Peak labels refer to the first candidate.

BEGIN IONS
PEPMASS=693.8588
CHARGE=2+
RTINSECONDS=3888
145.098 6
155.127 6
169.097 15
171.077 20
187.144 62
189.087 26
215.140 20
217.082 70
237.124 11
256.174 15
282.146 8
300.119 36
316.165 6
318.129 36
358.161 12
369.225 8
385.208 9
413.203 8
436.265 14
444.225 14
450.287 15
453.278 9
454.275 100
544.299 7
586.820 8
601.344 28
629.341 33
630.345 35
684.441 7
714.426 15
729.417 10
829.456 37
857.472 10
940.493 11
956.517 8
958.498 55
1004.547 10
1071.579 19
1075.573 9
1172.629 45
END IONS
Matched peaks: [(189.087, "a2"), (217.082, "b2"), (300.119, "b3-H2O"), (318.129, "b3"), (358.161, "internal LED"), (413.203, "b4-H2O"), (956.517, "y8")]
Assignment: TDTLEDLFPTTK[Label:13C(6)] (50%)

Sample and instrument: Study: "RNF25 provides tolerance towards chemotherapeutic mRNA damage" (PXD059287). Sampled organism(s): Homo sapiens. The sample: strain: HAP1; material: cells; dose: 5 µM; time: 4 hours; extract: diGly (ubiquitin remnant) peptide enrichment. Cleavage enzyme: trypsin. Fragmentation: HCD; instrument: Q Exactive Plus.